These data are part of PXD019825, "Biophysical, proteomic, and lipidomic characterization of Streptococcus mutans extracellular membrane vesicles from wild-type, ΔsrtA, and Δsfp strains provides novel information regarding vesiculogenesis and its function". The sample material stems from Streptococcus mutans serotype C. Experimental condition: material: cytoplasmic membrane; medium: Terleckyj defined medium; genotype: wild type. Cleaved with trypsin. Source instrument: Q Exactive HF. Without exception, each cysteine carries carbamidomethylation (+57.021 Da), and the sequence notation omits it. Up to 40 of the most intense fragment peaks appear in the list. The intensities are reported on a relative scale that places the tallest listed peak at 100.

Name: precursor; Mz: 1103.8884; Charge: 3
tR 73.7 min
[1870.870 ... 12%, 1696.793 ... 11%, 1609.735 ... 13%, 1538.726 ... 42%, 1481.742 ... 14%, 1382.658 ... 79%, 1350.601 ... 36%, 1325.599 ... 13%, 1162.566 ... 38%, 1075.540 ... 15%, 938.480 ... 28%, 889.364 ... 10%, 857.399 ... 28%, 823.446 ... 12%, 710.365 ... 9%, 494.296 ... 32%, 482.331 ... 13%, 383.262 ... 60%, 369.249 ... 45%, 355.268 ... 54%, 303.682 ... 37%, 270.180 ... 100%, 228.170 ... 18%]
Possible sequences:
- IVGIVKPQEGTTSESSSAGVGYSHDLTDYLAK - high, 90%
Mods: none
Molecular formula: C144H229N37O52
Mass error: +0.6 ppm
Share of listed intensity explained: 86%
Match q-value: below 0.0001
Measured neutral mass: 3308.643 Da
Order not shown by the fragments: I1-G3, P7-E14, S17-A18, G21-Y22, T27-D28, Y29-K32
Peak identities: internal VK (228.17), b3 (270.18), a4 (355.27), internal VGIV (369.25), b4 (383.26), b5 (482.33), y4 (494.30), y6 (710.37), y7 (823.45), y8 (938.48), y9 (1075.54), y10 (1162.57), y26++ (1350.60), y12 (1382.66), y13 (1481.74), y14 (1538.73), y16 (1696.79), y18 (1870.87)